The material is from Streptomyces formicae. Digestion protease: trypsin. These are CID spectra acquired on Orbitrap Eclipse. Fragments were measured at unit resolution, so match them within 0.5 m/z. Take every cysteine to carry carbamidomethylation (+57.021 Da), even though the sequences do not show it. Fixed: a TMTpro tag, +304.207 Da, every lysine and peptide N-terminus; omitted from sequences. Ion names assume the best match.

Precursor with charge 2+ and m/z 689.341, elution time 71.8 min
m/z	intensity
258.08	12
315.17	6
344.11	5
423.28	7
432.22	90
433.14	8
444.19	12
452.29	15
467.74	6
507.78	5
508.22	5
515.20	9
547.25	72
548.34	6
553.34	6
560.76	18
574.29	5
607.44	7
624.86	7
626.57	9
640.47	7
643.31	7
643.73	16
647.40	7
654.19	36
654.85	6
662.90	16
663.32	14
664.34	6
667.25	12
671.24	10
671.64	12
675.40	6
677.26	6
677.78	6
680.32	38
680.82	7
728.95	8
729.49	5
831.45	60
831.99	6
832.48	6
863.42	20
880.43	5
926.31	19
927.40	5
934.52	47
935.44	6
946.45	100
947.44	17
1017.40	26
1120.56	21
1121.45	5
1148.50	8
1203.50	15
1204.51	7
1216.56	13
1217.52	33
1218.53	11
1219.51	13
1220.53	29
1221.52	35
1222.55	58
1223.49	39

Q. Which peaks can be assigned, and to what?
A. 432.22 = y3 +AWR, 547.25 = y4 +D, 926.31 = y7 +TYD, 452.29 = b1 +F, 553.34 = b2 +T, 831.45 = b4 +YD, 946.45 = b5 +D, 1017.40 = b6 +A, 1203.50 = b7 +W, 344.11 = y2-NH3, 680.32 = p-H2O 2+, 433.14 = y3 isotope, 548.34 = y4 isotope, 927.40 = y7 isotope, 947.44 = b5 isotope, 1204.51 = b7 isotope

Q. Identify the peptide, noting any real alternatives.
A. FTYDDAWR
Reliability: firm

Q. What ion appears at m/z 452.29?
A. The peak at m/z 452.29 is assigned to b1, which represents the first residue (F), charge 1+.